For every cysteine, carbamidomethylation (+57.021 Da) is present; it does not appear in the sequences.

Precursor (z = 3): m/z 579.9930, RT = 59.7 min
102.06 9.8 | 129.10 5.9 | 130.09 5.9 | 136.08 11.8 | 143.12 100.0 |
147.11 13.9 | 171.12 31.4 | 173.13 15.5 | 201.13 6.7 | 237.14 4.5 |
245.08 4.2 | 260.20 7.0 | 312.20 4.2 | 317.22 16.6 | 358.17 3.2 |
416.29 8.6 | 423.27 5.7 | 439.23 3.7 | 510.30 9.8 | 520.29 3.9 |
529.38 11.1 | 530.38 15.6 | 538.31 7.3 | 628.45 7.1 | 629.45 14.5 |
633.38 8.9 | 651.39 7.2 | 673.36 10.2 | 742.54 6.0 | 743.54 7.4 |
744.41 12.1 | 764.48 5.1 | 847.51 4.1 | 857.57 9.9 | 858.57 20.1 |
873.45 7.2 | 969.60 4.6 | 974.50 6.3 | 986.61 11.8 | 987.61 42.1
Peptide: TVVHTILTEAYSYLK
ID confidence: secure
PTMs: none | Calculated monoisotopic mass: 1736.9349 Da | Intensity explained: 33% | Bonds covered: 11 of 14 | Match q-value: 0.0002 | Protein match: Class I SAM-dependent methyltransferase (CKN69_03555, A0A2R7ZTS2) | Residues: 141-155 | Species: Carnobacterium divergens
Annotated peaks: 102.06 imm. E, 129.10 y1-H2O, 130.09 y1-NH3, 136.08 imm. Y, 147.11 y1, 173.13 a2, 201.13 b2, 260.20 y2, 423.27 y3, 510.30 y4, 520.29 b5-H2O, 538.31 b5, 633.38 b6-H2O, 651.39 b6, 673.36 y5, 744.41 y6, 764.48 b7, 847.51 b8-H2O, 873.45 y7, 974.50 y8

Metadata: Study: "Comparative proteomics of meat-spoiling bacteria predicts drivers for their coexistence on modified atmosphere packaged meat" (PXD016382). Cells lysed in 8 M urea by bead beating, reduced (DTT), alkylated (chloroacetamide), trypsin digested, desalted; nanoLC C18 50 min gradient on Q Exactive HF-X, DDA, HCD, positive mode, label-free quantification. The sample: material: bacterial cells; medium: meat simulation medium; time: exponential growth phase. Enzyme used for proteolysis: trypsin. MS2 spectra: HCD, acquired on Q Exactive HF-X.